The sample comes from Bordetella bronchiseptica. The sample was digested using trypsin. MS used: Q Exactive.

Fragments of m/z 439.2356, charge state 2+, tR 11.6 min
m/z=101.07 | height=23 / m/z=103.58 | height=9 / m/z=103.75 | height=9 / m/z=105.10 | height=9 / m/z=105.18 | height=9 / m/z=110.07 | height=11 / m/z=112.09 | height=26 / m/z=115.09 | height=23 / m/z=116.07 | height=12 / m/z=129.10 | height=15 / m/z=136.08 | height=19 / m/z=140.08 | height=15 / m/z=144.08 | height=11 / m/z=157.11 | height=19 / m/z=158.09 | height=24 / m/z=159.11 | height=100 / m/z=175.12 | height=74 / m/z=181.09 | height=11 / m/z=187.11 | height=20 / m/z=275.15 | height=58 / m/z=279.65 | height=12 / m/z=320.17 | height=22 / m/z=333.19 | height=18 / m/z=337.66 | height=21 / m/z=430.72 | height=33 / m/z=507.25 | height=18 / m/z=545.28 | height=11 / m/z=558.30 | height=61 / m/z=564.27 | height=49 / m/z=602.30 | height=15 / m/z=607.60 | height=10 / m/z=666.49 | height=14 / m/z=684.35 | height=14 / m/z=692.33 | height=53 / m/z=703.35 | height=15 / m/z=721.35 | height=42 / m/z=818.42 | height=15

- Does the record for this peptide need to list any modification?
  Modifications to report: none.

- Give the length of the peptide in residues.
  Its length is 7 residues.

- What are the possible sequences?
  RYPQGTR
Est. probability: 0.99

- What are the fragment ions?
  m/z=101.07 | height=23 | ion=Q immonium / m/z=103.58 | height=9 | ion=none / m/z=103.75 | height=9 | ion=none / m/z=105.10 | height=9 | ion=none / m/z=105.18 | height=9 | ion=none / m/z=110.07 | height=11 | ion=none / m/z=112.09 | height=26 | ion=R-NH3 immonium / m/z=115.09 | height=23 | ion=none / m/z=116.07 | height=12 | ion=none / m/z=129.10 | height=15 | ion=none / m/z=136.08 | height=19 | ion=Y immonium / m/z=140.08 | height=15 | ion=none / m/z=144.08 | height=11 | ion=none / m/z=157.11 | height=19 | ion=y1-H2O / m/z=158.09 | height=24 | ion=y1-NH3 / m/z=159.11 | height=100 | ion=none / m/z=175.12 | height=74 | ion=y1 / m/z=181.09 | height=11 | ion=none / m/z=187.11 | height=20 | ion=none / m/z=275.15 | height=58 | ion=none / m/z=279.65 | height=12 | ion=y5^2 / m/z=320.17 | height=22 | ion=b2 / m/z=333.19 | height=18 | ion=y3 / m/z=337.66 | height=21 | ion=none / m/z=430.72 | height=33 | ion=parent-NH3^2 / m/z=507.25 | height=18 | ion=none / m/z=545.28 | height=11 | ion=b4 / m/z=558.30 | height=61 | ion=y5 / m/z=564.27 | height=49 | ion=none / m/z=602.30 | height=15 | ion=b5 / m/z=607.60 | height=10 | ion=none / m/z=666.49 | height=14 | ion=none / m/z=684.35 | height=14 | ion=none / m/z=692.33 | height=53 | ion=none / m/z=703.35 | height=15 | ion=b6 / m/z=721.35 | height=42 | ion=y6 / m/z=818.42 | height=15 | ion=none

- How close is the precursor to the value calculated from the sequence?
  theoretical_mz=439.2356; error=+0.1 ppm.

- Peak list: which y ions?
  y1, y3, y5 and y6.